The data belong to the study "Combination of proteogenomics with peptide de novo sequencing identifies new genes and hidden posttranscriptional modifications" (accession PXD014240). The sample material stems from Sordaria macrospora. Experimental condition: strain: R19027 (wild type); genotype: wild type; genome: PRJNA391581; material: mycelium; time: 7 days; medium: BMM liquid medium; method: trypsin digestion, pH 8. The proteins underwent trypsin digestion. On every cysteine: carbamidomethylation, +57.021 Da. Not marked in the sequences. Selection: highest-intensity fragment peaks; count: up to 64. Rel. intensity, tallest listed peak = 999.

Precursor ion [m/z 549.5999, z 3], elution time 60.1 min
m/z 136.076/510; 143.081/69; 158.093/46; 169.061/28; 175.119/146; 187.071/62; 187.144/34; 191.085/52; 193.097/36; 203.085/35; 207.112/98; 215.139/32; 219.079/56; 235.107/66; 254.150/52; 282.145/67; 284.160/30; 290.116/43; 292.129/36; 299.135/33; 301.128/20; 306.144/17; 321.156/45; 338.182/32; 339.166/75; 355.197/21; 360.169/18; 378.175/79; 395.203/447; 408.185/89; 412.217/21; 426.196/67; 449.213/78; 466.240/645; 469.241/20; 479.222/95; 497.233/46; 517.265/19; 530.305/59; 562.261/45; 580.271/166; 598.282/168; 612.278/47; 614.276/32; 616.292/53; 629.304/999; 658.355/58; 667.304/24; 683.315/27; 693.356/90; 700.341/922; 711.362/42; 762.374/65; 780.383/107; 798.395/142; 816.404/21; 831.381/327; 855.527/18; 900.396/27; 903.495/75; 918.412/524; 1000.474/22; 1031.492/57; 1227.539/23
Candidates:
1. EGLGSATLSMAYAGYR (99%)
PTMs: none | Elemental formula: C71H111N19O24S | Cleavages seen: 10 of 15 | Observed mass: 1645.778 Da
Peak identities: Y immonium at 136.076, y1-NH3 at 158.093, b2-H2O at 169.061, y1 at 175.119, b2 at 187.071, int(TL-CO) at 187.144, int(SM-CO) at 191.085, int(MA) at 203.085, int(AY-CO) at 207.112, int(TL) at 215.139, int(SM) at 219.079, int(AY) at 235.107, b3-H2O at 282.145, int(SMA) at 290.116, int(YAG) at 292.129, int(AYA) at 306.144, y2-NH3 at 321.156, y2 at 338.182, b4-H2O at 339.166, y3-NH3 at 378.175, y3 at 395.203, b5-H2O at 426.196, y4-NH3 at 449.213, y4 at 466.240, b6-H2O at 497.233, b7-H2O at 598.282, y5-NH3 at 612.278, b7 at 616.292, y5 at 629.304, y6-NH3 at 683.315, y6 at 700.341, b8-H2O at 711.362, b9-H2O at 798.395, b9 at 816.404, y7 at 831.381, y8-H2O at 900.396, y8 at 918.412, b11-H2O at 1000.474, y9 at 1031.492